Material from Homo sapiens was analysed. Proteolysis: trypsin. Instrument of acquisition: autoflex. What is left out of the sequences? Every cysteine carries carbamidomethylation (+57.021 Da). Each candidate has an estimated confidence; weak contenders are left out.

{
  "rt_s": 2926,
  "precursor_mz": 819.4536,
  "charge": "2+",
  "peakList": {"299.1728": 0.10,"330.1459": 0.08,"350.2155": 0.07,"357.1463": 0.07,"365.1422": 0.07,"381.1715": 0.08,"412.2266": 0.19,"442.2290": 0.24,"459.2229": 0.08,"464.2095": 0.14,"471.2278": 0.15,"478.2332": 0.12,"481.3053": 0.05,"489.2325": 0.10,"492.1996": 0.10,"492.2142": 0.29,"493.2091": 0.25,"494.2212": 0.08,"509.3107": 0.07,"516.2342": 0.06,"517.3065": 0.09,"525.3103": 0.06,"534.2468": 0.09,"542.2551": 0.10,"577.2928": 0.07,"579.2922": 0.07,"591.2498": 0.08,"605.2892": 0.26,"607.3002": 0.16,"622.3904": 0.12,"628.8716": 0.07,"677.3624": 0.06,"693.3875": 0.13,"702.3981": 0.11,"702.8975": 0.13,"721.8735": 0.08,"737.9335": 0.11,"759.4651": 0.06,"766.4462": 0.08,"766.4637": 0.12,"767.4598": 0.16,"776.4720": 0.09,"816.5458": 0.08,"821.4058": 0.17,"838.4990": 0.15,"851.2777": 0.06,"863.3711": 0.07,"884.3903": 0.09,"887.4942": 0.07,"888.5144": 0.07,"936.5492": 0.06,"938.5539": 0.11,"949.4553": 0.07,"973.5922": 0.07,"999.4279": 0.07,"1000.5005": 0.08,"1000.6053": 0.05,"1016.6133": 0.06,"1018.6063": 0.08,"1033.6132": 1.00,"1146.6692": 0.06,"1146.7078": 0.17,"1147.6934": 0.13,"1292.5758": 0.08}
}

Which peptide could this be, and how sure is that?
1. YAEQLPVAQIIHQK (prob. 99%)

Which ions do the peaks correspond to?
412.2266 y3, 442.2290 int. AEQL, 464.2095 a4, 492.2142 b4, 517.3065 y9(2+), 525.3103 y4, 577.2928 a5, 605.2892 b5, 622.3904 int. PVAQII, 693.3875 y12-H2O(2+), 702.3981 y12(2+), 702.8975 y12(2+)+i, 737.9335 y13(2+), 766.4637 y6, 936.5492 y8, 1000.5005 b9, 1033.6132 y9, 1146.7078 y10

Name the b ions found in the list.
b4, b5 and b9.

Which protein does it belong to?
GPI-anchor transamidase (PIGK, Q92643), residues 345 to 358.

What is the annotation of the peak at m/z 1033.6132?
The ion at m/z 1033.6132 is y9, corresponding to the last 9 residues (PVAQIIHQK), charge 1+.

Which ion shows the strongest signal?
Ion y9 is the peak at m/z 1033.6132: the last 9 residues (PVAQIIHQK), charge 1+.